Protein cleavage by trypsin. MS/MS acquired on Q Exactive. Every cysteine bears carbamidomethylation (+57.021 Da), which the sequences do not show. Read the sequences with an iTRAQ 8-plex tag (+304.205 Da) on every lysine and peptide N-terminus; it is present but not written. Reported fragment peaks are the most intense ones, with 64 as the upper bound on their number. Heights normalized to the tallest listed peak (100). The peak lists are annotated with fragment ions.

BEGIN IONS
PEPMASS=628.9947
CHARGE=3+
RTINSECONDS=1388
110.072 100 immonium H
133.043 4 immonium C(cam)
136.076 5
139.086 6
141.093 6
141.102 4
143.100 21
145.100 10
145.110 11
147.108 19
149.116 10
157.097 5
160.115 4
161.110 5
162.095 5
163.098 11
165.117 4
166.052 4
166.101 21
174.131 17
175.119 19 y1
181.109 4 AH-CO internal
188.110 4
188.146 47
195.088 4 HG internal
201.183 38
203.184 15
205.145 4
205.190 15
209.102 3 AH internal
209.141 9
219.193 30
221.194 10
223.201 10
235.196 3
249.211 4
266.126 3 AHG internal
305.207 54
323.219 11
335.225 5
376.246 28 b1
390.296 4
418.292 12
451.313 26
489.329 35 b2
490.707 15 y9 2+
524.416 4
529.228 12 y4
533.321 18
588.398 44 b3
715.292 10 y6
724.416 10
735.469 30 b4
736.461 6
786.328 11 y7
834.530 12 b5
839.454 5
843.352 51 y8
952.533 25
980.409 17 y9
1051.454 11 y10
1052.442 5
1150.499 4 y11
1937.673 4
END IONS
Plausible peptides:
#1 ALVFVAHGAGEHCGR | 0.99
Formula: C75[13C]7H129N26[15N]O22S | Calculated monoisotopic mass: 1883.9731 Da | Intensity explained: 43% | Backbone bonds with an ion: 11 of 14 | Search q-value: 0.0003 | Protein's organism: Ctenopharyngodon idella | Order taken from the database: G10-E11, H12-G14